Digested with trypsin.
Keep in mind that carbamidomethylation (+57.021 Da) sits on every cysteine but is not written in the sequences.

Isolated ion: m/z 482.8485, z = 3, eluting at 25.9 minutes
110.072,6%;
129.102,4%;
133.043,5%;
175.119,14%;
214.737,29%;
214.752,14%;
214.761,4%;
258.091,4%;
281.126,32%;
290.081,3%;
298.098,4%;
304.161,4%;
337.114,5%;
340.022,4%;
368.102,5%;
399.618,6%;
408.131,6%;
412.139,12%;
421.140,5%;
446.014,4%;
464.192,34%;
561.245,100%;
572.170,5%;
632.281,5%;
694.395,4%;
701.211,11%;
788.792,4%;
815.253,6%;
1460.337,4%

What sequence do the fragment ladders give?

The precursor's neutral mass is 1445.524 Da, given m/z 482.8485 and charge 3+.

y ladder, read from the C-terminal end, beginning with water plus a proton (19.018):
y1 175.119: +156.101 = R
y2 304.161: +129.042 = E
y3 464.192: +160.031 = C(+57.02)
y4 561.245: +97.053 = P
y5 632.281: +71.036 = A
From the last y ion to the intact peptide (MH+): 814.25 = a gap that this step does not resolve

b ladder (N-terminus first), start = proton (1.007):
b(n) 412.139: +411.132 = a gap that this step does not resolve
b(n) 572.170: +160.031 = C(+57.02)
b(n) 701.211: +129.041 = E
b(n) 815.253: +114.042 = N

Reading, N- to C-terminus: <411.132>CENAPCER (unresolved stretches are given as masses).

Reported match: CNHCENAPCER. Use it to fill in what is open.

Gap 411.132 -> C(+57.02)NH (411.132)
The peptide's calculated mass is 1445.523 Da.

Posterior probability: 99%
Peak annotations: 110.072 -> H immonium, 133.043 -> a1, 175.119 -> y1, 258.091 -> internal PC, 281.126 -> y4²⁺, 290.081 -> internal CE, 298.098 -> internal HC, 304.161 -> y2, 399.618 -> b6-NH3²⁺, 408.131 -> b6²⁺, 412.139 -> b3, 464.192 -> y3, 561.245 -> y4, 572.170 -> b4, 632.281 -> y5, 701.211 -> b5, 815.253 -> b6